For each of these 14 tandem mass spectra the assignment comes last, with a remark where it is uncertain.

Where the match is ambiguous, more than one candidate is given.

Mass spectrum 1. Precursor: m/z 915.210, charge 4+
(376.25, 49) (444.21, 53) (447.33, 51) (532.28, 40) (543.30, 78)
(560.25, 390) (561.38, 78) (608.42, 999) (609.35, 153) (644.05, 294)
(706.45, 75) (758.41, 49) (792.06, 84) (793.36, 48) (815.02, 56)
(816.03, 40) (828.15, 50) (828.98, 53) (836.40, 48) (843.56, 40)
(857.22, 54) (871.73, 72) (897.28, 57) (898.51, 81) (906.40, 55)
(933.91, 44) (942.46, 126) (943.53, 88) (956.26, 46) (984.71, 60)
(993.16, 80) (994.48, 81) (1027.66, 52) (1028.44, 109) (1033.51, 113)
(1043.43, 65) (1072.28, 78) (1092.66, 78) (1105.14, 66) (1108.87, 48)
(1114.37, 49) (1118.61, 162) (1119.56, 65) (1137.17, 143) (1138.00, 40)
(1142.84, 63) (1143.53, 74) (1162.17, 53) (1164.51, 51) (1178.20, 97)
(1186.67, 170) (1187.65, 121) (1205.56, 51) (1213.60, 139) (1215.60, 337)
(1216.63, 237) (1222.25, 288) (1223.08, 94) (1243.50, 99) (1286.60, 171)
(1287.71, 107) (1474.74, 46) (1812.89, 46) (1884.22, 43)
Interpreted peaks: y4 (444.21), y5 +V (543.30), y6 +Y (706.45), y7 +S (793.36), y8 +L (906.40), y10 +PD (1118.61), y11 +P (1215.60), y11 2+ (608.42), y12 +A (1286.60), y12 2+ (644.05), y17 2+ (871.73), y19 2+ +EN (993.16), y20 2+ +A (1028.44), y21 2+ +Q (1092.66), b3 +LFD (376.25), b4 +A (447.33), b5 +I (560.25), b13 (1474.74), b18 2+ (994.48), b21 2+ +NNG (1137.17), b22 2+ +V (1186.67), b23 2+ +A (1222.25), a5 (532.28), a11 (1205.56), b5 isotope (561.38), y11 isotope (1216.63), y12 isotope (1287.71)
Assignment: LFDAIPSPYDNQIQAENANNGVAPPDLSYVVLGR (confidence 0.99)
PTMs: none | Explained intensity: 63% | Cleavages seen: 17 of 33 | Observed mass: 3656.811 Da | Residues the ladder does not order: L1-D3, P6-I13, E16-N17, N19-G21, P25-D26, V31-R34

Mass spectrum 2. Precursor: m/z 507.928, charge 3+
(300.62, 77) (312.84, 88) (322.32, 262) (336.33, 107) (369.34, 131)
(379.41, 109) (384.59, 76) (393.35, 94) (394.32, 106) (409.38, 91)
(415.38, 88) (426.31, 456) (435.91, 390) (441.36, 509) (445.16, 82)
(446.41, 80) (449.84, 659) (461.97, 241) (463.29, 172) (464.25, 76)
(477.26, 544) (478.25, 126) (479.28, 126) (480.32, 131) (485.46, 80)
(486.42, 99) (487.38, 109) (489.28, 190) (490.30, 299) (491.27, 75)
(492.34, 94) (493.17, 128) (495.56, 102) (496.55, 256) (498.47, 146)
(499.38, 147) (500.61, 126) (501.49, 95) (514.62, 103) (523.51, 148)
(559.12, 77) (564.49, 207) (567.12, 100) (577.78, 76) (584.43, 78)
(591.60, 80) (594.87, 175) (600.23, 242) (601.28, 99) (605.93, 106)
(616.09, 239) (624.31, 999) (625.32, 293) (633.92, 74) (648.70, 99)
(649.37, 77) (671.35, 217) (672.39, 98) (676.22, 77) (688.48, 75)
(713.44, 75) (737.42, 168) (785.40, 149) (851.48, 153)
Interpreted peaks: y4 (477.26), y5 +F (624.31), y5 2+ (312.84), y6 +L (737.42), y6 2+ (369.34), y7 +N (851.48), y7 2+ (426.31), y8 2+ +A (461.97), b5 2+ (300.62), b6 +A (671.35), b6 2+ (336.33), b7 +N (785.40), b7 2+ (393.35), b8 2+ +L (449.84), b9 2+ +F (523.51), b12 2+ +NES (688.48), y4 isotope (478.25), y5 isotope (625.32), b6 isotope (672.39)
Assignment: GKDWLANLFNESK (confidence 0.99)
PTMs: none | Explained intensity: 44% | Cleavages seen: 6 of 12 | Observed mass: 1520.762 Da | Residues the ladder does not order: G1-L5, N10-S12

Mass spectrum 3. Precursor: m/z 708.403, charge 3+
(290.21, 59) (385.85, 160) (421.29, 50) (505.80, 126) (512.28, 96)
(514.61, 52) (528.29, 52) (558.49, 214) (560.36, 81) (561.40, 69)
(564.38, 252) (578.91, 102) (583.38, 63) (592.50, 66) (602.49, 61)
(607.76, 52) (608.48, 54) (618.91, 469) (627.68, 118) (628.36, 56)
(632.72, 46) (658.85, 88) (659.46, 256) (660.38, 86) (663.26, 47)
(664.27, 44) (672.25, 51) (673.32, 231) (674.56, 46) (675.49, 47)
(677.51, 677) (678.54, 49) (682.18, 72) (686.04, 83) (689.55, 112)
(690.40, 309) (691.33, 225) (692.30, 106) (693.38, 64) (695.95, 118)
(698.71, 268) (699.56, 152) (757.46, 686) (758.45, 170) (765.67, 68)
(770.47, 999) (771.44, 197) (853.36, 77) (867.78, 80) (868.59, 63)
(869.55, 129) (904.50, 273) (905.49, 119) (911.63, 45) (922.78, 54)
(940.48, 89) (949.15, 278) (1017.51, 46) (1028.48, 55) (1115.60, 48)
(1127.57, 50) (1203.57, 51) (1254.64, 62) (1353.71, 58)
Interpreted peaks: y6 (560.36), y7 +I (673.32), y8 +P (770.47), y8 2+ (385.85), y9 +V (869.55), y19 2+ (949.15), b11 2+ (592.50), b12 +A (1254.64), b12 2+ (627.68), b13 +V (1353.71), b13 2+ (677.51), y11-H2O 2+ (512.28), b11-H2O 2+ (583.38), b12-H2O 2+ (618.91), y8 isotope (771.44)
Assignment: IIPELNDSSITAVPISVGGIK (confidence 0.90)
PTMs: none | Explained intensity: 40% | Cleavages seen: 6 of 20 | Observed mass: 2122.187 Da | Residues the ladder does not order: P3-T11, S16-K21

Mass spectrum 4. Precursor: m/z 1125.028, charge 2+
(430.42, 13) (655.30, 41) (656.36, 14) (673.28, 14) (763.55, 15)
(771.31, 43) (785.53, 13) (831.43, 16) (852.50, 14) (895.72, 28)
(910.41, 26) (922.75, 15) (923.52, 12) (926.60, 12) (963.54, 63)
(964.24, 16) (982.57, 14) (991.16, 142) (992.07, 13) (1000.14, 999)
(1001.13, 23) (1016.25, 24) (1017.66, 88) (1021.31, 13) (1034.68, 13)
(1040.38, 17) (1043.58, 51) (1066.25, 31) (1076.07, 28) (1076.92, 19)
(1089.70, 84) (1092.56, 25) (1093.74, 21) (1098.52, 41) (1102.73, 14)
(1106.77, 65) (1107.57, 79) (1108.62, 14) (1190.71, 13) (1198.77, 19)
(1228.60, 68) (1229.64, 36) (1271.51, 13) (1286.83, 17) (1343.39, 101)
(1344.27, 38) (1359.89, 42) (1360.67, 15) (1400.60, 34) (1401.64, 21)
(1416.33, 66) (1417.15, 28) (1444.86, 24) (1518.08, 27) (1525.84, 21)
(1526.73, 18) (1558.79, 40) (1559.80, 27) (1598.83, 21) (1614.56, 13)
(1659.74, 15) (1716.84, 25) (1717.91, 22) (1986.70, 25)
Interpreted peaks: y11 (1228.60), y12 +D (1343.39), y13 +G (1400.60), y15 +GT (1558.79), y17 +GT (1716.84), y21 2+ (1000.14), y22 2+ +S (1043.58), y21-H2O 2+ (991.16), y11 isotope (1229.64), y12 isotope (1344.27), y13 isotope (1401.64), y15 isotope (1559.80), y17 isotope (1717.91)
Assignment: YSPGGAGTGTGDGMNYYAVIVAK (confidence 0.99)
PTMs: none | Explained intensity: 54% | Cleavages seen: 7 of 22 | Observed mass: 2248.041 Da | Residues the ladder does not order: P3-A6, G7-T8, G9-T10, G13-K23

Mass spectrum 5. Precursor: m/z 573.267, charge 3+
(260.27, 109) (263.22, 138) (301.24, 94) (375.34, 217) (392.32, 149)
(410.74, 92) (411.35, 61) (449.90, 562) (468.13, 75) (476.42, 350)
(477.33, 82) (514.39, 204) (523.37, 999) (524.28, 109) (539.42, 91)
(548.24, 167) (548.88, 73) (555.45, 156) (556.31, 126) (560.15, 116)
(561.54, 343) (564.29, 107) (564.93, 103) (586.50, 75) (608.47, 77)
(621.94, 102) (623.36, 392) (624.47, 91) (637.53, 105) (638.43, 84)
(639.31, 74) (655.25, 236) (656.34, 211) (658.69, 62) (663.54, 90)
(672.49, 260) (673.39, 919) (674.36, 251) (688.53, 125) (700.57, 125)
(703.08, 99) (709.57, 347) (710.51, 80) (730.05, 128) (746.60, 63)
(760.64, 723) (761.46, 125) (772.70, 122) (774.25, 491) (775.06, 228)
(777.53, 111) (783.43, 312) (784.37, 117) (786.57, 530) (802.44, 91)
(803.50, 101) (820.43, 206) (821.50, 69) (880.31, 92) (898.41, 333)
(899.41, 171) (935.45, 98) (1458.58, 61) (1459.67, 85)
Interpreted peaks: y2 +IK (260.27), y3 +D (375.34), y4 +T (476.42), y5 +F (623.36), y6 +C(cam) (783.43), y6 2+ (392.32), y7 +D (898.41), y7 2+ (449.90), y8 2+ +F (523.37), y10 2+ +GL (608.47), y11 2+ +T (658.69), y12 2+ +T (709.57), b2 +NW (301.24), b5 +TTG (560.15), b6 +L (673.39), b7 +F (820.43), b7 2+ (410.74), b8 +D (935.45), b8 2+ (468.13), b9 2+ +C(cam) (548.24), b10 2+ +F (621.94), b11 2+ +T (672.49), b12 +D (1458.58), b12 2+ (730.05), b13 2+ +I (786.57), y8-H2O 2+ (514.39), y12-H2O 2+ (700.57), b9-H2O 2+ (539.42), b11-H2O 2+ (663.54), b13-H2O 2+ (777.53), y13 2+ or b7-H2O (802.44), y4 isotope (477.33), y5 isotope (624.47), b6 isotope (674.36), y6 isotope (784.37), b7 isotope (821.50), y7 isotope (899.41)
Assignment: NWTTGLFDC(cam)FTDIK (confidence 0.99)
PTMs: carbamidomethylation on C9 | Explained intensity: 66% | Cleavages seen: 12 of 13 | Observed mass: 1716.779 Da | Residues the ladder does not order: N1-W2

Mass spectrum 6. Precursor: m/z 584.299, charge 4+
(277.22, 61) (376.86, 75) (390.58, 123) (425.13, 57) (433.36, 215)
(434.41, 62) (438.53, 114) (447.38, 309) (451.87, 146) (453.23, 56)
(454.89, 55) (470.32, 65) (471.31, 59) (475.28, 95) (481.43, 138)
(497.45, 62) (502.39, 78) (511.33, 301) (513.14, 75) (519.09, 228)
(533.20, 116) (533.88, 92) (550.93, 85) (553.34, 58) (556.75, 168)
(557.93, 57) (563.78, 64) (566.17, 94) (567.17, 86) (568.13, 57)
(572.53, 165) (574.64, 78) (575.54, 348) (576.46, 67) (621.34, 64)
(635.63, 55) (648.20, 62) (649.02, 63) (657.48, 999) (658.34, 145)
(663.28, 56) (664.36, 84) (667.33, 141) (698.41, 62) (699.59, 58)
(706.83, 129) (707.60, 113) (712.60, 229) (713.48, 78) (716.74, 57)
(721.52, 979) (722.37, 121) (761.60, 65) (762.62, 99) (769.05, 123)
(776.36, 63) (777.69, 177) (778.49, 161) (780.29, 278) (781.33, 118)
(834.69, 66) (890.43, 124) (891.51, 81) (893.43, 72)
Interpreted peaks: y8 2+ (451.87), y11 2+ +FTY (657.48), y12 2+ +Q (721.52), y12 3+ (481.43), y13 3+ +L (519.09), y14 2+ +L (834.69), y14 3+ (556.75), b6 (667.33), b7 +L (780.29), b8 +L (893.43), b8 2+ (447.38), b9 2+ +Q (511.33), b7 isotope (781.33)
Assignment: SDHDVILLQFTYGTRPQESK (confidence 0.90)
PTMs: none | Explained intensity: 45% | Cleavages seen: 5 of 19 | Observed mass: 2333.167 Da | Residues the ladder does not order: S1-I6, F10-Y12, G13-K20

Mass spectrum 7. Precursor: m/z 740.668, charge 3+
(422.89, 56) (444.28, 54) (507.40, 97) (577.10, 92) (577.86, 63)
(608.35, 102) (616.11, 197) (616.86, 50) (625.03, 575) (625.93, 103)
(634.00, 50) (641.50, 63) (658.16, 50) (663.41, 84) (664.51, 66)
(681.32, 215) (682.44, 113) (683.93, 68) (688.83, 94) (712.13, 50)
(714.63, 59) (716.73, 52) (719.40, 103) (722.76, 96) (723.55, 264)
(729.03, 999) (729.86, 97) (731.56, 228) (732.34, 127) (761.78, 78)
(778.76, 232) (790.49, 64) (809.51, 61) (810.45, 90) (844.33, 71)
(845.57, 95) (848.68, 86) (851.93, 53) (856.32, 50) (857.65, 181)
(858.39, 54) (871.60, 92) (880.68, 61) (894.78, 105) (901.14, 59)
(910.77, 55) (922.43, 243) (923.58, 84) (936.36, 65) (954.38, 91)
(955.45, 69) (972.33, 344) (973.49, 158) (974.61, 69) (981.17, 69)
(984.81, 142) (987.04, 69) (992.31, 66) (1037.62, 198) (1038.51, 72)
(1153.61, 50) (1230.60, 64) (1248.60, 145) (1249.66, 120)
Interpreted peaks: y4 (507.40), y5 +T (608.35), y7 +WQ (922.43), y10 +PTQ (1248.60), y10 2+ (625.03), y11 2+ +Q (688.83), y13 2+ +YY (851.93), b6 (681.32), b7 +Y (844.33), b8 +Q (972.33), b14 2+ (857.65), b15 2+ +S (901.14), y6-NH3 (719.40), y10-H2O (1230.60), y14-H2O 2+ (871.60), b8-H2O (954.38), b17 2+ or y17-H2O 2+ (1037.62), b6 isotope (682.44), y7 isotope (923.58), b8 isotope (973.49), y10 isotope (1249.66)
Assignment: QC(cam)ATGYYQPTQWQTSC(cam)IK (confidence 0.90)
PTMs: carbamidomethylation on C2 and carbamidomethylation on C16 | Explained intensity: 41% | Cleavages seen: 8 of 17 | Observed mass: 2218.982 Da | Residues the ladder does not order: Q1-G5, P9-Q11, W12-Q13, C16-K18

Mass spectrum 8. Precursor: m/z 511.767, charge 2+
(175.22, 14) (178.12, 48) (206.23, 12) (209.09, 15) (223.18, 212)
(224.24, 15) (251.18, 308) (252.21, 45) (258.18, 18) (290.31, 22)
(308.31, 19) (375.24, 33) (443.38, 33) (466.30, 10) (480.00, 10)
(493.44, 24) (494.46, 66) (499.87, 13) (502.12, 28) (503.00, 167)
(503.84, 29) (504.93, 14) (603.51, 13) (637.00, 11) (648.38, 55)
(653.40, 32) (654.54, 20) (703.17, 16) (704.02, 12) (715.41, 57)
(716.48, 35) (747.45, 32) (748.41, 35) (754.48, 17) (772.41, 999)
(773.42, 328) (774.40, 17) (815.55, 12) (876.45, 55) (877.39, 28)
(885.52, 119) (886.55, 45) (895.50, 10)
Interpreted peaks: y3 +VEK (375.24), y6 +PNE (715.41), y7 +G (772.41), y8 +I (885.52), y8 2+ (443.38), b2 +HI (251.18), b6 (648.38), b7 +V (747.45), b8 +E (876.45), b3-H2O (290.31), a2 (223.18), precursor-H2O 2+ (503.00), y7 isotope (773.42), b8 isotope (877.39), y8 isotope (886.55)
Assignment: HIGPNEVEK (confidence 0.99)
PTMs: none | Explained intensity: 80% | Cleavages seen: 6 of 8 | Observed mass: 1021.519 Da | Residues the ladder does not order: P4-E6

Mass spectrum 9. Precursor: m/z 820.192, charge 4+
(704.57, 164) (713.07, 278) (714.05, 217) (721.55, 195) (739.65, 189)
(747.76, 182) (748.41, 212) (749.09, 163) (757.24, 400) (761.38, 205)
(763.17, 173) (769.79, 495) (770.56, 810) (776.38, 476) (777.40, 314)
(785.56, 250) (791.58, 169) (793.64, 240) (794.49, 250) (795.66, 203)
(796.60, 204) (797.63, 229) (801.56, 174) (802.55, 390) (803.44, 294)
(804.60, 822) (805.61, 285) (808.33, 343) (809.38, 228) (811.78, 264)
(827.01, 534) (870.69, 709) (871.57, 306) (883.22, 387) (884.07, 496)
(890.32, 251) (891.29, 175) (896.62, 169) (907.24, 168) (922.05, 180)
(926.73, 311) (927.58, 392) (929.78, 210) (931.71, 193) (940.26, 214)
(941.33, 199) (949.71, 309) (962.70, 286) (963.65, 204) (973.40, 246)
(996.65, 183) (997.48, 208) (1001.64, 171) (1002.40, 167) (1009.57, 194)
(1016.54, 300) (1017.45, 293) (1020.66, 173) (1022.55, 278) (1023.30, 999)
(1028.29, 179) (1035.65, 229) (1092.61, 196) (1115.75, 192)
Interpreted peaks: y6 (776.38), y7 +N (890.32), y17 2+ (962.70), y18 2+ +M (1028.29), b7 (796.60), b9 +SI (996.65), b15 2+ (757.24), b17 2+ +LN (870.69), y7 isotope (891.29)
Assignment: NIRDAILSIVGAMASLNPPVLLENPDNQFR (confidence 0.90)
PTMs: none | Explained intensity: 15% | Cleavages seen: 8 of 29 | Observed mass: 3276.739 Da | Residues the ladder does not order: N1-L7, S8-I9, V10-A12, A14-S15, L16-N17, P18-E23, P25-R30

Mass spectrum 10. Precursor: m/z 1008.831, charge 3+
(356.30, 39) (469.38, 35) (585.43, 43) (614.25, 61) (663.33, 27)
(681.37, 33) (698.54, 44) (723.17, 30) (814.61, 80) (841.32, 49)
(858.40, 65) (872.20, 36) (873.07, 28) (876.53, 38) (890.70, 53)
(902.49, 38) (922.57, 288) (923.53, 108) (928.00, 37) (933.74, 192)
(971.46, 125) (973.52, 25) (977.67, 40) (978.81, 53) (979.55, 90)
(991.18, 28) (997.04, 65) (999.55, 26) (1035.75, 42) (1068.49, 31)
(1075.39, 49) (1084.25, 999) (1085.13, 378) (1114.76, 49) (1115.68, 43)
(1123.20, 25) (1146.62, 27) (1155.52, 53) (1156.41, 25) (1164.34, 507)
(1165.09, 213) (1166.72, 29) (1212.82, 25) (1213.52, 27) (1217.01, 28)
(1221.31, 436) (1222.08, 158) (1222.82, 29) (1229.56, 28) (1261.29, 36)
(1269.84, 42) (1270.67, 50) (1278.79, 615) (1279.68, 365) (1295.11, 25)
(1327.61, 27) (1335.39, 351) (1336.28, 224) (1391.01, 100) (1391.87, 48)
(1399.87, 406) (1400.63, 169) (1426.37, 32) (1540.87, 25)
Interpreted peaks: y7 (876.53), y10 2+ +HLT (614.25), y15 2+ (872.20), y16 2+ +T (922.57), y18 2+ +LI (1035.75), y19 2+ +P (1084.25), y20 2+ +C(cam) (1164.34), y21 2+ +N (1221.31), y22 2+ +D (1278.79), y23 2+ +L (1335.39), y24 2+ +E (1399.87), y24 3+ (933.74), y25 3+ +L (971.46), b3 +ILE (356.30), b4 +L (469.38), b6 +DN (698.54), b9 +C(cam)PL (1068.49), b6-NH3 (681.37), b7-NH3 (841.32), y24-H2O 2+ or y24-NH3 2+ (1391.01)
Assignment: ILELDNC(cam)PLITDASLEHLTGC(cam)QNLER (confidence 0.99)
PTMs: carbamidomethylation on C7 and carbamidomethylation on C21 | Explained intensity: 59% | Cleavages seen: 13 of 25 | Observed mass: 3023.471 Da | Residues the ladder does not order: D12-E16, H17-T19, G20-R26

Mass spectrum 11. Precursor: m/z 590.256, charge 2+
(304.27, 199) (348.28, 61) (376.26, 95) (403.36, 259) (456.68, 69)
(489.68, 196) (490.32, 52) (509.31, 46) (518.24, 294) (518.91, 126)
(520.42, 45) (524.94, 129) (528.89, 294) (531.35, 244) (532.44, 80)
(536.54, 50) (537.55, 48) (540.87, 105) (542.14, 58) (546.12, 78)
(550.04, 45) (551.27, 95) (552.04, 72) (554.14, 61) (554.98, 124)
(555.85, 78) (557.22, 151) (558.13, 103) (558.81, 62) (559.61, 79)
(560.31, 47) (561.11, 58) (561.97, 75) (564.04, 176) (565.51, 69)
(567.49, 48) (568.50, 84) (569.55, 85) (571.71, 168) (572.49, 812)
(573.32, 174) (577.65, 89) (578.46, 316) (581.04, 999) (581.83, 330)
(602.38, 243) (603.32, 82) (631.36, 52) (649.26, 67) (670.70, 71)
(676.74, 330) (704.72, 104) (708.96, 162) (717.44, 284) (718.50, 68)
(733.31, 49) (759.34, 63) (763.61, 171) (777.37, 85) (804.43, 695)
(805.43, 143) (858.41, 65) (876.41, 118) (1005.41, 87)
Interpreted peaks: y2 +ER (304.27), y3 +V (403.36), y4 +Q (531.35), y5 +A (602.38), y9 2+ (518.24), y10 2+ +S (561.97), b6 (578.46), b7 +A (649.26), b8 +Q (777.37), b9 +V (876.41), b10 +E (1005.41), b6-H2O (560.31), b7-H2O (631.36), b8-H2O (759.34), b9-H2O (858.41), precursor-H2O 2+ (581.04), y4 isotope (532.44), y5 isotope (603.32)
Assignment: GSGC(cam)SEAQVER (confidence 0.99)
PTMs: carbamidomethylation on C4 | Explained intensity: 34% | Cleavages seen: 7 of 10 | Observed mass: 1178.497 Da | Residues the ladder does not order: G3-E6

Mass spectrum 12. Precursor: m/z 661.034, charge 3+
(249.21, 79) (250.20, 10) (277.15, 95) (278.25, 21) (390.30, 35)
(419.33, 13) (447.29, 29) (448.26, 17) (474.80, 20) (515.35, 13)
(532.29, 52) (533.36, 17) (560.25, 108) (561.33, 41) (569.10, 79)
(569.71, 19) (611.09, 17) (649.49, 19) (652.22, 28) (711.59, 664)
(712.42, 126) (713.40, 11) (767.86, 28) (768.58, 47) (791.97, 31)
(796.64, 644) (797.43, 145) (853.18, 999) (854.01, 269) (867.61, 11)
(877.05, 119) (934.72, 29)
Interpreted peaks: y13 2+ (711.59), y13 3+ (474.80), y14 2+ +L (767.86), y15 2+ +G (796.64), y16 2+ +I (853.18), y17 2+ +Y (934.72), b2 +LY (277.15), b3 +I (390.30), b4 +G (447.29), b5 +L (560.25), a2 (249.21), a5 (532.29), b5 isotope (561.33)
Assignment: LYIGLPGLATDVQTVHQR (confidence 0.90)
PTMs: none | Explained intensity: 74% | Cleavages seen: 5 of 17 | Observed mass: 1980.080 Da | Residues the ladder does not order: P6-R18

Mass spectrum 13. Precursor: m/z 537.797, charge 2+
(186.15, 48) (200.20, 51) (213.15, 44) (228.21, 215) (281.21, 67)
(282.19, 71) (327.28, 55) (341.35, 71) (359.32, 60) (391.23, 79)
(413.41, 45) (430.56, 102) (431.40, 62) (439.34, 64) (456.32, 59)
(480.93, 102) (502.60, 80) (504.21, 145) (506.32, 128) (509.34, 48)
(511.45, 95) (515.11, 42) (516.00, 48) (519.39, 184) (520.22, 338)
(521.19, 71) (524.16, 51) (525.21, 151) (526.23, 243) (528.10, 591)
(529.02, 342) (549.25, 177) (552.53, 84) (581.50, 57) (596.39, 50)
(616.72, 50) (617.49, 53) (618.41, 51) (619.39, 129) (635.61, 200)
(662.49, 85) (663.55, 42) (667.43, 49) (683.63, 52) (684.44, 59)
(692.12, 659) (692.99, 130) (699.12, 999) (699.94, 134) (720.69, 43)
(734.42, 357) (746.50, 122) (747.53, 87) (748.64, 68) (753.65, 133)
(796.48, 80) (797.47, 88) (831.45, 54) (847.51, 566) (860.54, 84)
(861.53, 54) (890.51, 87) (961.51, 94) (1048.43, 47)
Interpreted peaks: y3 +FPK (391.23), y4 +D (506.32), y5 +I (619.39), y6 +D (734.42), y7 +I (847.51), y8 +N (961.51), b2 +IN (228.21), b3 +I (341.35), b4 +D (456.32), b6 +ID (684.44), b7 +F (831.45), b4-NH3 (439.34), b6-NH3 (667.43), a2 (200.20)
Assignment: INIDIDFPK (confidence 0.99)
PTMs: none | Explained intensity: 23% | Cleavages seen: 7 of 8 | Observed mass: 1073.579 Da | Residues the ladder does not order: P8-K9

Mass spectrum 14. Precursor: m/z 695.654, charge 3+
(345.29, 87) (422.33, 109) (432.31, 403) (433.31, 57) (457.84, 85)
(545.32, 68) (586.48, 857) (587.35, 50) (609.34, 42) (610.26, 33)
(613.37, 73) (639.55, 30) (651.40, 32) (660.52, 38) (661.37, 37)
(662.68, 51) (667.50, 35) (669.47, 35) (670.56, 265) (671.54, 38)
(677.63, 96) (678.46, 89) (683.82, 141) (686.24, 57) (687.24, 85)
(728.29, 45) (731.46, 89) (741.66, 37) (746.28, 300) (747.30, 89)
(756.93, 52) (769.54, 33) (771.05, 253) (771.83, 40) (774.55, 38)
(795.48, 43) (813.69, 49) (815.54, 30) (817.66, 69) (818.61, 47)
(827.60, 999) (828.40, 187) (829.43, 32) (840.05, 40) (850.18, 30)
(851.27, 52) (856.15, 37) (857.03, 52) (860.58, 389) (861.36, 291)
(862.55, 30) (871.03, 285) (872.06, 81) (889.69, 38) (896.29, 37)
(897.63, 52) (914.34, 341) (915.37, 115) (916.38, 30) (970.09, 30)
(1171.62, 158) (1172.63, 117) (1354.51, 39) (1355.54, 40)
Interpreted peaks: y3 +PTK (345.29), y4 +S (432.31), y5 +I (545.32), y6 +W (731.46), y7 +E (860.58), y10 +PDV (1171.62), y10 2+ (586.48), y12 2+ +PA (670.56), y16 2+ (897.63), b6 (746.28), b7 2+ +P (422.33), b8 +A (914.34), b8 2+ (457.84), b12 (1354.51), b12 2+ (677.63), b13 2+ +W (771.05), b14 2+ +I (827.60), b15 2+ +S (871.03), b17 2+ +PT (970.09), b6-H2O (728.29), y4 isotope (433.31), b6 isotope (747.30), b8 isotope (915.37), y10 isotope (1172.63), b12 isotope (1355.54)
Assignment: C(cam)MFSGYPAPDVEWISPTK (confidence 0.75); alternatively C(cam)M(ox)FSGFPAPDVEWISPTK (confidence 0.15)
Observed mass: 2083.940 Da

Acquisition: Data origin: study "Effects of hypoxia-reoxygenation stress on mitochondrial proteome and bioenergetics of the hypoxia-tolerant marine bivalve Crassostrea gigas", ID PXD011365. Organism(s): Magallana gigas. Proteins were subjected to digestion with trypsin. Fragment m/z values are accurate only to about 0.5.